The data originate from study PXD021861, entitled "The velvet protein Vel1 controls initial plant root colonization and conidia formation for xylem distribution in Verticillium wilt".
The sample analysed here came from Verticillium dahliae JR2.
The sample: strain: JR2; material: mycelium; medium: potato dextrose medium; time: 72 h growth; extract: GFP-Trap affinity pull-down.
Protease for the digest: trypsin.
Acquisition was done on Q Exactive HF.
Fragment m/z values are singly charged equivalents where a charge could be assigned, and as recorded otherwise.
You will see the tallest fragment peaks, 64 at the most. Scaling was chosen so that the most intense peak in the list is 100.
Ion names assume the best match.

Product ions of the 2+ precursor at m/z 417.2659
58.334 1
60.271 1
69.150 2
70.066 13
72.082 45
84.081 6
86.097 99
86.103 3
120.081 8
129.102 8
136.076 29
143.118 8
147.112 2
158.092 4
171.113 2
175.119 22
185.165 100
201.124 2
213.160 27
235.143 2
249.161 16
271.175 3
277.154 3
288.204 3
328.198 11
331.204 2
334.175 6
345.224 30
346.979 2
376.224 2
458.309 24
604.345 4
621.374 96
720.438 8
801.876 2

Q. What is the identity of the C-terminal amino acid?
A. Residue: arginine (R).

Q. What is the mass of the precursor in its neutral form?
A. 832.517 Da, where the mass equals 2 times (m/z − 1.00728).

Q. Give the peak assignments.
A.
- 175.119: y1 +R
- 288.204: y2 +L
- 345.224: y3 +G
- 458.309: y4 +I
- 621.374: y5 +Y
- 720.438: y6 +V
- 213.160: b2 +LV
- 376.224: b3 +Y
- 158.092: y1-NH3
- 271.175: y2-NH3
- 328.198: y3-NH3
- 604.345: y5-NH3
- 185.165: a2
- 143.118: int. IG-CO
- 171.113: int. IG
- 249.161: int. YI-CO
- 277.154: int. YI
- 334.175: int. YIG
- 72.082: immonium V
- 86.097: immonium L/I
- 136.076: immonium Y

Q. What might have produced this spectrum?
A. LVYIGLR - 99%

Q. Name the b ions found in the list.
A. b2 and b3.

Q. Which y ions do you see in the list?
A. y1, y2, y3, y4, y5 and y6.

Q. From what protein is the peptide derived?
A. Arginase (BJF96_g5754, A0AA44WH81), residues 194 to 200 (other genes whose proteins hold it: 1).